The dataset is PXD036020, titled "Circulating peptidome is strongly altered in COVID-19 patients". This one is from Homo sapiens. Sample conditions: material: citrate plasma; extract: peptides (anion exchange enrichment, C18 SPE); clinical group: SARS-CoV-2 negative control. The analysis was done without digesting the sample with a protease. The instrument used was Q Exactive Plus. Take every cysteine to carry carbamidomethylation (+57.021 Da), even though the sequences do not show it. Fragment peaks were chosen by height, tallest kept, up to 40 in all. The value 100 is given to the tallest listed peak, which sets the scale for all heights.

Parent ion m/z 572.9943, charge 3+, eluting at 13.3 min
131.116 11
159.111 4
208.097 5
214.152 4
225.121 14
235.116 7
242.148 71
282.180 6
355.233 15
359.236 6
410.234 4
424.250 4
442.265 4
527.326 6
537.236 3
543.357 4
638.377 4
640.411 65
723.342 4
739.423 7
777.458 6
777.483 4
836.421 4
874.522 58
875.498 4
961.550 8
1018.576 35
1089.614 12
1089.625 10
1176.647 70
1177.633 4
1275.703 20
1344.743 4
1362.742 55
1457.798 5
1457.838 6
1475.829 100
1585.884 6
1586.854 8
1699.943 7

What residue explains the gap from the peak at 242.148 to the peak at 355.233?
Gap 113.085: leucine or isoleucine (L/I), residue mass 113.084.

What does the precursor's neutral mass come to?
First m/z − 1.00728, then × 3: 1715.961 Da.

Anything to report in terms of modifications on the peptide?
No, nothing to report.

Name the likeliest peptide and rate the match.
LQLSVSAGSPHPAIARL
Est. probability: 0.99

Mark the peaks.
ion	m/z
a2	214.15
b2-NH3	225.12
int. PH	235.12
b2	242.15
int. PAI	282.18
b3	355.23
y3	359.24
b4-H2O	424.25
b4	442.27
y5	543.36
y6	640.41
y8	874.52
y9	961.55
y10	1018.58
y11	1089.61
y12	1176.65
y13	1275.70
y14-H2O	1344.74
y14	1362.74
y15	1475.83
b16	1585.88
y16-NH3	1586.85

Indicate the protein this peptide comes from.
Complement C4-A (C4A, P0C0L4), residues 444 to 460 (other genes whose proteins hold it: 1).